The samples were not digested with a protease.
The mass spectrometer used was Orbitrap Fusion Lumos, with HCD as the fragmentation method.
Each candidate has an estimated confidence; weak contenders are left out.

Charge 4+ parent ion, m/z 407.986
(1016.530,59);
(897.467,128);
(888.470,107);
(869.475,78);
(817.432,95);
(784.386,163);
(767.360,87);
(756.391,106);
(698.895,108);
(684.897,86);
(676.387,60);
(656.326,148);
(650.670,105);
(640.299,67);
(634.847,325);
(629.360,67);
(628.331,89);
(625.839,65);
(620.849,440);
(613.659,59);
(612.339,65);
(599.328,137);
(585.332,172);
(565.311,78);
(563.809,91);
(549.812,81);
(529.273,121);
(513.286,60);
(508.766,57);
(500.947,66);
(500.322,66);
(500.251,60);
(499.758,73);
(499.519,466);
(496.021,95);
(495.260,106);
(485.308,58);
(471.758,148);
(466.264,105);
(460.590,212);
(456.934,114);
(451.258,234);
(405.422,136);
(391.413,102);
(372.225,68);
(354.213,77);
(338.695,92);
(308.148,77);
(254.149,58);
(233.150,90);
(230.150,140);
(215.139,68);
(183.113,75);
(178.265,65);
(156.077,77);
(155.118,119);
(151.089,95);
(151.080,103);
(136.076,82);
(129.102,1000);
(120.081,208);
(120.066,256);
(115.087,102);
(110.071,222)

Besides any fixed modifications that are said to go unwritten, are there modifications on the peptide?
No, none to report.

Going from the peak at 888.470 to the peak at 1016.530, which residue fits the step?
Observed 128.060, residue mass 128.059, matched to glutamine (Q).

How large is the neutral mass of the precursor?
Using (m/z − 1.00728) × 4, the mass is 1627.915 Da.

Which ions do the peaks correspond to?
m/z 120.066: y1
m/z 233.150: y2
m/z 817.432: y7
m/z 888.470: y8
m/z 1016.530: y9
m/z 508.766: y9 2+
m/z 565.311: y10 2+
m/z 629.360: y11 2+
m/z 500.947: y14 3+
m/z 372.225: b4
m/z 500.322: b5
m/z 698.895: b13 2+
m/z 466.264: b13 3+
m/z 215.139: y2-H2O
m/z 499.758: y9-H2O 2+
m/z 500.251: y9-NH3 2+
m/z 620.849: y11-NH3 2+
m/z 183.113: b2-NH3
m/z 254.149: b3-NH3
m/z 354.213: b4-H2O
m/z 110.071: immonium H
m/z 120.081: immonium F

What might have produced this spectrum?
KAATKIQASFRGHIT
Confidence in the match: confident

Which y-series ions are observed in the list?
y1, y2, y7, y8, y9, y10, y11 and y14.